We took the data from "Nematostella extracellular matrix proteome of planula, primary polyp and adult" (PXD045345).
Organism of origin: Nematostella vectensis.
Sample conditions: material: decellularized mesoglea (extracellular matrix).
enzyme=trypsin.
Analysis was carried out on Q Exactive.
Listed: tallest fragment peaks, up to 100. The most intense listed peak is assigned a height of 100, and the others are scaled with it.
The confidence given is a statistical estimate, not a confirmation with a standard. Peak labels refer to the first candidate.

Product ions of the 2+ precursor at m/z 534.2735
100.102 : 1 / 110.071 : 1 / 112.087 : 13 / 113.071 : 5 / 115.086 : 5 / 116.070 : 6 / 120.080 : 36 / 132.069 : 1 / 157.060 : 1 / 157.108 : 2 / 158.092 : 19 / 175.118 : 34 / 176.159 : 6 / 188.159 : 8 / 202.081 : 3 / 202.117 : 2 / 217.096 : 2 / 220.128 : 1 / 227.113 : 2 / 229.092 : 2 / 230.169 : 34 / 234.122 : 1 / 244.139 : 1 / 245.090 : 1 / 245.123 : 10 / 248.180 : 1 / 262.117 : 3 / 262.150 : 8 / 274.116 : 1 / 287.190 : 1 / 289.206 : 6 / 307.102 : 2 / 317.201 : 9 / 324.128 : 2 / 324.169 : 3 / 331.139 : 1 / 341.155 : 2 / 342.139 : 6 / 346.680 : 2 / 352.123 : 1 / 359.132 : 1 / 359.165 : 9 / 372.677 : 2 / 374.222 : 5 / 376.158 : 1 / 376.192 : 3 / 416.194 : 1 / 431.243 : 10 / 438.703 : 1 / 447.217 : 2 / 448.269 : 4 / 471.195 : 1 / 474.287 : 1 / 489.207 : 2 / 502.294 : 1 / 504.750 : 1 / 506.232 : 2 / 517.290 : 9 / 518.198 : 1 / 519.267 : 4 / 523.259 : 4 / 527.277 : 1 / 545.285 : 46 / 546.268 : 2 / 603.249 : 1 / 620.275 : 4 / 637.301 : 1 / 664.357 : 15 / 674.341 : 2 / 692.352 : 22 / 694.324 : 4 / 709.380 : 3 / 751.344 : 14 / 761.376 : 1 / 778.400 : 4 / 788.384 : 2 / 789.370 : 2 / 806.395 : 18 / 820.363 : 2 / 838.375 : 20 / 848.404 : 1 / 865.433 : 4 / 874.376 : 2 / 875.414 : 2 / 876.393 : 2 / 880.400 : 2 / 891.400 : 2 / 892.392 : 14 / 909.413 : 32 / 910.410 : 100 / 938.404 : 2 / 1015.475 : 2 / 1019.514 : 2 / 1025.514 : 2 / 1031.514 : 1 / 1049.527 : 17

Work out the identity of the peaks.
175.118 (y1 +R), 262.150 (y2 +S), 376.192 (y3 +N), 523.259 (y4 +F), 637.301 (y5 +N), 694.324 (y6 +G), 751.344 (y7 +G), 317.201 (b1 +(+229.16)-S), 374.222 (b2 +G), 431.243 (b3 +G), 545.285 (b4 +N), 692.352 (b5 +F), 806.395 (b6 +N), 157.108 (y1-H2O), 158.092 (y1-NH3), 244.139 (y2-H2O), 245.123 (y2-NH3), 359.165 (y3-NH3), 506.232 (y4-NH3), 620.275 (y5-NH3), 527.277 (b4-H2O), 674.341 (b5-H2O), 788.384 (b6-H2O), 789.370 (b6-NH3), 875.414 (b7-H2O), 876.393 (b7-NH3), 289.206 (a1), 517.290 (a4), 664.357 (a5), 778.400 (a6), 202.081 (int. NS), 229.092 (int. GGN), 234.122 (int. NF-CO), 262.117 (int. NF), 376.158 (int. NFN), 112.087 (immonium R-NH3), 120.080 (immonium F), 230.169 (tag ion)

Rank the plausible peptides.
1. (+229.16)-SGGNFNSR (confidence 0.99)

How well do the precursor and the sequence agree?
The m/z calculates to 534.2752, so the error is -3.2 ppm.

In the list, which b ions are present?
b1, b2, b3, b4, b5 and b6.

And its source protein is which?
SCP domain-containing protein (NEMVEDRAFT_v1g220123, A7SZU6), residues 153 to 160.